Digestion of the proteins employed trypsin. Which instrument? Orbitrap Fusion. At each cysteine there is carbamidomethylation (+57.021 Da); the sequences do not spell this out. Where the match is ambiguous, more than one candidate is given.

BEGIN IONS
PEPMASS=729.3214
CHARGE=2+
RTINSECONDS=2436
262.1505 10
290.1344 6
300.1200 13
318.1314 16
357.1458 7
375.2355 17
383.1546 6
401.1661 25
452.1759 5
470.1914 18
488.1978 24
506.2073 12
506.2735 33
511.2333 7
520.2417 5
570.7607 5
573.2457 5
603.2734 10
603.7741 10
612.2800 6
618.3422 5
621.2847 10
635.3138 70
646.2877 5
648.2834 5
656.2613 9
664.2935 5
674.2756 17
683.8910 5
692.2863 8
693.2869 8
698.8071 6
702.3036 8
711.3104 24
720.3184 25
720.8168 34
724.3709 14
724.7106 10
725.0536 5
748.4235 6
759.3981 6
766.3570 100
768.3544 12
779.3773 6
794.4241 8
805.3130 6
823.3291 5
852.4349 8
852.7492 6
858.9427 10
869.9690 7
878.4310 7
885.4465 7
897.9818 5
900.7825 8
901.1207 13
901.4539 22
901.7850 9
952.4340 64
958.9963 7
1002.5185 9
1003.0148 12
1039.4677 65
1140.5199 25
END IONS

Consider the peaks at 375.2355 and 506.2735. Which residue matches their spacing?
The gap equals 131.0380 and corresponds to methionine (M), which has a residue mass of 131.0405.

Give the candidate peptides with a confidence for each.
TDTTSWMEMISR - secure, 99%

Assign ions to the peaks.
262.1505 is y2; 375.2355 is y3; 506.2735 is y4; 635.3138 is y5; 766.3570 is y6; 952.4340 is y7; 1039.4677 is y8; 520.2417 is y8++; 1140.5199 is y9; 570.7607 is y9++; 621.2847 is y10++; 318.1314 is b3; 506.2073 is b5; 692.2863 is b6; 823.3291 is b7; 511.2333 is y8-H2O++; 612.2800 is y10-H2O++; 300.1200 is b3-H2O; 401.1661 is b4-H2O; 488.1978 is b5-H2O; 674.2756 is b6-H2O; 805.3130 is b7-H2O; 290.1344 is a3; 664.2935 is a6; 720.3184 is precursor-H2O++; 720.8168 is precursor-NH3++

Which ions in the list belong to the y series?
y2, y3, y4, y5, y6, y7, y8, y9 and y10.